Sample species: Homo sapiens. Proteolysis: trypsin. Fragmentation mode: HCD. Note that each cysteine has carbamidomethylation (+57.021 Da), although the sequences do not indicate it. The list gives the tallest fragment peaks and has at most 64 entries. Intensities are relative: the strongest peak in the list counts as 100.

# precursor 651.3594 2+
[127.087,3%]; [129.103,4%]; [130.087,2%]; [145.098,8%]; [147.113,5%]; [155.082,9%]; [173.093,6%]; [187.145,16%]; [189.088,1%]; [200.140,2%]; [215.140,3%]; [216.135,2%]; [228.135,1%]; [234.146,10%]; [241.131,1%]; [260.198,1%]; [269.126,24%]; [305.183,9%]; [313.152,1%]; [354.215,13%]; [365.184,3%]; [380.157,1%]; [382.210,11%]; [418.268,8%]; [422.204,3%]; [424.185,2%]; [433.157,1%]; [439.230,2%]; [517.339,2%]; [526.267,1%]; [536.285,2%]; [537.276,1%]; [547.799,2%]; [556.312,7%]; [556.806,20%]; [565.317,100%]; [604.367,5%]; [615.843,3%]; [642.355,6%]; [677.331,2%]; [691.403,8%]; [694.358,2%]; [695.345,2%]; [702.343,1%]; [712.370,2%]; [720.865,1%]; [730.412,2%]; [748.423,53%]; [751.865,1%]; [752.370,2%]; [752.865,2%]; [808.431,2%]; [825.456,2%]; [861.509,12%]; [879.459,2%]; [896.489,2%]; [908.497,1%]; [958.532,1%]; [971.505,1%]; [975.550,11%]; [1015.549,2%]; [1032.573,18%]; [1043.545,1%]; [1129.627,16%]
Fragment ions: 565.317 y12^2+, 748.423 y8, 269.126 int. PGN, 556.806 y12-NH3^2+, 1032.573 y11, 1129.627 y12, 861.509 y9, 975.550 y10, 382.210 int. PGNL, 234.146 y2, 305.183 y3, 155.082 b2-H2O, 418.268 y4, 691.403 y7, 145.098 a2, 556.312 y12-H2O^2+, 173.093 b2, 642.355 precursor-H2O^2+, 147.113 y1, 604.367 y6, 129.103 y1-H2O, 615.843 y13^2+, 730.412 y8-H2O, 424.185 b5-NH3, 130.087 y1-NH3, 517.339 y5, 216.135 y2-H2O, 200.140 int. NL-CO, 536.285 b6-H2O, 1015.549 y11-NH3, 439.230 int. PGNLG, 526.267 int. PGNLGS, 228.135 int. NL, 958.532 y10-NH3
Likeliest peptide: ATPGNLGSSVLASK
Conf.: high
Formula: C55H96N16O20; Calculated monoisotopic mass: 1300.6987 Da; Mass error: +4.3 ppm; Bonds covered: 13 of 13; Protein match: Phosphatidylinositol 5-phosphate 4-kinase type-2 alpha (PIP4K2A, P48426); Location: 2-15; Residues the ladder does not order: none